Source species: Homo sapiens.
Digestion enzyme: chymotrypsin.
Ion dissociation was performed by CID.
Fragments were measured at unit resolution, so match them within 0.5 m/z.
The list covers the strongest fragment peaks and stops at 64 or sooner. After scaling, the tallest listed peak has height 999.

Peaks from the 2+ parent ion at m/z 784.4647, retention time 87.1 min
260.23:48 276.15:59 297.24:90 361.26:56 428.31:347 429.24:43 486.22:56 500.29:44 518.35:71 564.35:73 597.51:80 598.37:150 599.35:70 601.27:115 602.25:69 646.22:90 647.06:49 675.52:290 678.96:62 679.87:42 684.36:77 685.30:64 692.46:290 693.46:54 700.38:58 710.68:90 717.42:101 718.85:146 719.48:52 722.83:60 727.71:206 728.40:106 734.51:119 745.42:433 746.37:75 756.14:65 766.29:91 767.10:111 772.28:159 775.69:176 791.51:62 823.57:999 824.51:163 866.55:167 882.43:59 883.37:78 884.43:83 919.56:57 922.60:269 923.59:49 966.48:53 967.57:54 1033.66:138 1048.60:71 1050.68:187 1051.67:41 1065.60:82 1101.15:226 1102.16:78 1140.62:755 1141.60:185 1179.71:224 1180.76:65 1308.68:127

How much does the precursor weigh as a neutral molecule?
Neutral mass: 1566.915 Da; formula: (m/z − 1.00728) × 2.

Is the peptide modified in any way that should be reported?
No, none to report.

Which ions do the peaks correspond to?
260.23 -> y2 +KL, 428.31 -> y4 +PA, 598.37 -> y6 +GL, 823.57 -> y8 +PK, 922.60 -> y9 +V, 1050.68 -> y10 +Q, 1179.71 -> y11 +E, 675.52 -> y13 2+ +GL, 276.15 -> b3 +FAG, 518.35 -> b5 +LE, 646.22 -> b6 +Q, 745.42 -> b7 +V, 1140.62 -> b11, 1308.68 -> b13 +PA, 1033.66 -> y10-NH3, 500.29 -> b5-H2O, 728.40 -> b7-NH3, 361.26 -> a4, 717.42 -> a7, 775.69 -> prec-H2O 2+, 429.24 -> y4 isotope, 599.35 -> y6 isotope, 746.37 -> b7 isotope, 824.51 -> y8 isotope, 923.59 -> y9 isotope, 1051.67 -> y10 isotope, 1141.60 -> b11 isotope, 1180.76 -> y11 isotope

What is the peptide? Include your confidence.
FAGLEQVPKGLPAKL [0.99]

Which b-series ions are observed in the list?
b3, b5, b6, b7, b11 and b13.